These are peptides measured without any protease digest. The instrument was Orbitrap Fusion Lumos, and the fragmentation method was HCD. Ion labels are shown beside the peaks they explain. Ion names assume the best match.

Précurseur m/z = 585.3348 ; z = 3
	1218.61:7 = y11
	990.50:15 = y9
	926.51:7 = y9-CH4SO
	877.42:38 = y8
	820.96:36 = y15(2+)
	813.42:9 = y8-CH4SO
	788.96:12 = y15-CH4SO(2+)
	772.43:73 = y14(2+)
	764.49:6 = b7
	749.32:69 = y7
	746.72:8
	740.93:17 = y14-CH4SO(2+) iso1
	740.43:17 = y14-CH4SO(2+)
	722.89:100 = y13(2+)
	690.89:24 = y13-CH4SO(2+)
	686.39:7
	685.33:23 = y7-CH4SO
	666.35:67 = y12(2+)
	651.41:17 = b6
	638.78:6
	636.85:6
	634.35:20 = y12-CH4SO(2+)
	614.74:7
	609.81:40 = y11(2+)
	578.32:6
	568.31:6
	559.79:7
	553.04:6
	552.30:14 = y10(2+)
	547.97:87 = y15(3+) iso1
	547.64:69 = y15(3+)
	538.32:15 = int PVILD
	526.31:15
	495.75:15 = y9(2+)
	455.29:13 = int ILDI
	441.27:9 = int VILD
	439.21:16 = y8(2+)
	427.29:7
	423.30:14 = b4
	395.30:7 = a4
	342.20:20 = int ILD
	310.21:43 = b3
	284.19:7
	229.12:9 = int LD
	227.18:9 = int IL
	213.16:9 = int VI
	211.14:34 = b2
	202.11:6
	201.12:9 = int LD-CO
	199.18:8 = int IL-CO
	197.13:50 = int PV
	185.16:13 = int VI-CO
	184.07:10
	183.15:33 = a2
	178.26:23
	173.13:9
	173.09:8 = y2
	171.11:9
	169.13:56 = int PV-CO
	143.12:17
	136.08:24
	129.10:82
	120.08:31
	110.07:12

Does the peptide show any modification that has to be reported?
Yes, namely oxidation on M12.

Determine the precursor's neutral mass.
1752.983 Da, found by subtracting 1.00728 from the m/z and multiplying the difference by 3.

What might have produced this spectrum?
1. LPVILDIIKGEM[Oxidation]SRPG - secure